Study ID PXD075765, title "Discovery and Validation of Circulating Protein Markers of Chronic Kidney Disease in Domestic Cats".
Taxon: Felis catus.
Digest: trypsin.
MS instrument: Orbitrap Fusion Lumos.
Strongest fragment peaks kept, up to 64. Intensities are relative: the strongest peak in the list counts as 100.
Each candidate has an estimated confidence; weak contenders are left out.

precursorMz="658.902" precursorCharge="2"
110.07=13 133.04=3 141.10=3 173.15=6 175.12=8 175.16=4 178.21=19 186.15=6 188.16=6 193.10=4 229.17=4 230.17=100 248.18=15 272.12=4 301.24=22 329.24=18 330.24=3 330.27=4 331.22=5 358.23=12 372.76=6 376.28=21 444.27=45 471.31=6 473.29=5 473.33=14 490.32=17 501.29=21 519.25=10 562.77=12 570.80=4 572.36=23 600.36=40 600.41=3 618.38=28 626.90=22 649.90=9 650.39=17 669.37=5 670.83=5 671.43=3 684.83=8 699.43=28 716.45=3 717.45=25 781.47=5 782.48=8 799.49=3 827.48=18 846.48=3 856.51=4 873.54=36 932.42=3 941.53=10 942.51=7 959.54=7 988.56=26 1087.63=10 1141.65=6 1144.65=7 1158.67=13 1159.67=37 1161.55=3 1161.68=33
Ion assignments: y1 at 376.28, y2 at 490.32, y3 at 618.38, y4 at 717.45, y6 at 873.54, y7 at 988.56, b1 at 329.24, b2 at 444.27, b3 at 501.29, b4 at 600.36, b5 at 699.43, b6 at 827.48, b7 at 941.53, y5-NH3 at 799.49, y6-NH3 at 856.51, a1 at 301.24, a3 at 473.29, a4 at 572.36, a5 at 671.43, precursor-H2O++ at 649.90, precursor-NH3++ at 650.39, int(DGV) at 272.12, whole tag at 230.17
Putative peptide: [+229.1629]-VDGVVQNK[+229.1629] - confident, 99%
Mods: a TMT 6/10/11-plex tag on the N-terminus and a TMT 6/10/11-plex tag on K8
Backbone bonds with an ion: 7 of 7
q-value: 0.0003
Measured neutral mass: 1315.789 Da